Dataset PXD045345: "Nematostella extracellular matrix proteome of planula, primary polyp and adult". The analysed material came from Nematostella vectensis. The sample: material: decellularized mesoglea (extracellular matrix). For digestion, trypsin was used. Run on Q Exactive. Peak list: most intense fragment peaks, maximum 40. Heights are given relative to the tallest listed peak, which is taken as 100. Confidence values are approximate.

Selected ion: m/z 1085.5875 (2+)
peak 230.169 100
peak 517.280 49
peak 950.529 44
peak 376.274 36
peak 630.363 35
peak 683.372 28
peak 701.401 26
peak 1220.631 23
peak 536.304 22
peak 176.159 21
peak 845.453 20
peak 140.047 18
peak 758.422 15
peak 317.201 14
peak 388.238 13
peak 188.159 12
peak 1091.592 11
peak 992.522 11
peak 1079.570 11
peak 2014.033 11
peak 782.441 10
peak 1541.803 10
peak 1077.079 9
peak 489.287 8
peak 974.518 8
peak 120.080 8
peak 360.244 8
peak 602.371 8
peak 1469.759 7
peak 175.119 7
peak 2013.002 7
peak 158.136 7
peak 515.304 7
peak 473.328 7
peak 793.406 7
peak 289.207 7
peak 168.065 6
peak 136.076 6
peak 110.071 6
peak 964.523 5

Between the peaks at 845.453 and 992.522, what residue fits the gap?
Between the peaks lies a gap of 147.069, matching phenylalanine (F), for which the residue mass is 147.068.

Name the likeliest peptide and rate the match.
(tmt)-SAELAGSFVEPAVFC(cam)K(tmt)
Probability correct: 99%

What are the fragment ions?
376.274 [y1] | 536.304 [y2] | 683.372 [y3] | 782.441 [y4] | 950.529 [y6] | 1079.570 [y7] | 1469.759 [y11] | 317.201 [b1] | 388.238 [b2] | 517.280 [b3] | 630.363 [b4] | 701.401 [b5] | 758.422 [b6] | 845.453 [b7] | 992.522 [b8] | 1091.592 [b9] | 1220.631 [b10] | 974.518 [b8-H2O] | 289.207 [a1] | 360.244 [a2] | 489.287 [a3] | 602.371 [a4] | 964.523 [a8] | 120.080 [imm(F)] | 230.169 [intact tag]

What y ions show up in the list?
y1, y2, y3, y4, y6, y7 and y11.

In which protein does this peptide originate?
Dynein assembly factor 5, axonemal (NEMVEDRAFT_v1g98098, A7RYN5), residues 209 to 224.

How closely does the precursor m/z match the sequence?
Error in ppm: +2.7 (calculated m/z 1085.5846).

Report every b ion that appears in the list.
b1, b2, b3, b4, b5, b6, b7, b8, b9 and b10.